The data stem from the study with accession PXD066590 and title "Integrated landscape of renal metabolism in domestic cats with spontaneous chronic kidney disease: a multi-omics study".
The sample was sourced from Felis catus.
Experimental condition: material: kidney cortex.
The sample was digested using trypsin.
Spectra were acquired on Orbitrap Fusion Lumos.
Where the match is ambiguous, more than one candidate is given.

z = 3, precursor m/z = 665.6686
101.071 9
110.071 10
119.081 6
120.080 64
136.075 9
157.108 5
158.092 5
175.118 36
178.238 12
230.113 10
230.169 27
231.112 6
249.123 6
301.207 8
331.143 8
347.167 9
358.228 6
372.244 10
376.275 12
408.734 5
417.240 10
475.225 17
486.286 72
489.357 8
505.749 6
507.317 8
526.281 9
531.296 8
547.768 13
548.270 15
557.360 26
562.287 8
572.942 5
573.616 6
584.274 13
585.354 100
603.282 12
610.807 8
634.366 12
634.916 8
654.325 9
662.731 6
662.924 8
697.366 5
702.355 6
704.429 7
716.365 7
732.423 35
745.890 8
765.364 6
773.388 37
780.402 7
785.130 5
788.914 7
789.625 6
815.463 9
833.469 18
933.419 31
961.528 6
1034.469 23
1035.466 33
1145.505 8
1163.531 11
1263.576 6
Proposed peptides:
  [TMT6plex]-AANVFTQTC[Carbamidomethyl]GLQQGDR - 99%
Chemical formula: C80[13C]4H136N25[15N]O28S; Monoisotopic mass: 1993.9843 Da; Intensity explained: 66%; Bonds covered: 14 of 15; Species: Felis catus; Measured neutral mass: 1993.984 Da; Residues the ladder does not order: G14-D15
Annotation: y(1) 175.118, y(3) 347.167, y(4) 475.225, y(5) 603.282, y(6) 716.365, y(7) 773.388, y(8) 933.419, y(9) 1034.469, y(11) 1263.576, b(1) 301.207, b(2) 372.244, b(3) 486.286, b(4) 585.354, b(5) 732.423, b(6) 833.469, b(7) 961.528, y(1)-18 157.108, y(1)-17 158.092, y(10)-17 1145.505, b(6)-18 815.463, a(4) 557.360, a(5) 704.429, internal TQ 230.113, internal FT-18 231.112, internal FT 249.123, internal C[Carbamidomethyl]GL 331.143, Imm-Q 101.071, Imm-F 120.080, tag ion 230.169